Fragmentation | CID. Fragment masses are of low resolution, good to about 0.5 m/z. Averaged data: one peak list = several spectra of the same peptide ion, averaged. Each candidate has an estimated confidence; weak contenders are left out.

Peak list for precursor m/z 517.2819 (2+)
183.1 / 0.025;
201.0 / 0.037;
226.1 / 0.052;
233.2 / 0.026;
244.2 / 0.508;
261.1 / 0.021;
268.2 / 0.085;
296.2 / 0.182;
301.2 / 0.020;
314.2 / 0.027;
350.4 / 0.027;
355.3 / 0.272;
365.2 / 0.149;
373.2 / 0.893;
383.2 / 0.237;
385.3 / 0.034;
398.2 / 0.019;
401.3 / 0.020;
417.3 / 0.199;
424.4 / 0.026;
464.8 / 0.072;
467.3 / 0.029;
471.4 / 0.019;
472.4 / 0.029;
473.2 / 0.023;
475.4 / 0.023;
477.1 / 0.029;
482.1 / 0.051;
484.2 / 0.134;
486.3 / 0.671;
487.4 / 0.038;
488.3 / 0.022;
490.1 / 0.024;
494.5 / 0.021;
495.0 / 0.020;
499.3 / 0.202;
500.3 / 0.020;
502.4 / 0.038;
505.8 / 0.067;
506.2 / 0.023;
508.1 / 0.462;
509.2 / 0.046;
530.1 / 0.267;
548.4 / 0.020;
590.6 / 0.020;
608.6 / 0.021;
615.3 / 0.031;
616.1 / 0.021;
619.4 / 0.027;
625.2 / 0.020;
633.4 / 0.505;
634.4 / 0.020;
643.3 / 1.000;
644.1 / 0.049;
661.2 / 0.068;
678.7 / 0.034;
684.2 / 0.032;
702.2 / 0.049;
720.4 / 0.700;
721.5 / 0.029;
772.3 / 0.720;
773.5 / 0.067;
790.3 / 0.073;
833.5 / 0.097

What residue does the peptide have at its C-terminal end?
K, lysine.

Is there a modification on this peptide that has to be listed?
No modifications to list.

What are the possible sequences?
{"EAISFLEPK": "high"}

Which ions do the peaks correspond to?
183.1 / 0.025 b2-H2O;
201.0 / 0.037 b2;
226.1 / 0.052 unassigned;
233.2 / 0.026 unassigned;
244.2 / 0.508 y2;
261.1 / 0.021 unassigned;
268.2 / 0.085 unassigned;
296.2 / 0.182 b3-H2O;
301.2 / 0.020 unassigned;
314.2 / 0.027 b3;
350.4 / 0.027 unassigned;
355.3 / 0.272 y3-H2O;
365.2 / 0.149 unassigned;
373.2 / 0.893 y3;
383.2 / 0.237 b4-H2O;
385.3 / 0.034 unassigned;
398.2 / 0.019 unassigned;
401.3 / 0.020 b4;
417.3 / 0.199 y7++;
424.4 / 0.026 unassigned;
464.8 / 0.072 unassigned;
467.3 / 0.029 unassigned;
471.4 / 0.019 unassigned;
472.4 / 0.029 unassigned;
473.2 / 0.023 unassigned;
475.4 / 0.023 unassigned;
477.1 / 0.029 unassigned;
482.1 / 0.051 unassigned;
484.2 / 0.134 unassigned;
486.3 / 0.671 y4;
487.4 / 0.038 y4 isotope;
488.3 / 0.022 unassigned;
490.1 / 0.024 unassigned;
494.5 / 0.021 unassigned;
495.0 / 0.020 unassigned;
499.3 / 0.202 unassigned;
500.3 / 0.020 unassigned;
502.4 / 0.038 unassigned;
505.8 / 0.067 unassigned;
506.2 / 0.023 unassigned;
508.1 / 0.462 prec-H2O++;
509.2 / 0.046 unassigned;
530.1 / 0.267 unassigned;
548.4 / 0.020 b5;
590.6 / 0.020 unassigned;
608.6 / 0.021 unassigned;
615.3 / 0.031 y5-H2O;
616.1 / 0.021 unassigned;
619.4 / 0.027 unassigned;
625.2 / 0.020 unassigned;
633.4 / 0.505 y5;
634.4 / 0.020 y5 isotope;
643.3 / 1.000 b6-H2O;
644.1 / 0.049 unassigned;
661.2 / 0.068 unassigned;
678.7 / 0.034 unassigned;
684.2 / 0.032 unassigned;
702.2 / 0.049 unassigned;
720.4 / 0.700 y6;
721.5 / 0.029 y6 isotope;
772.3 / 0.720 b7-H2O;
773.5 / 0.067 unassigned;
790.3 / 0.073 unassigned;
833.5 / 0.097 y7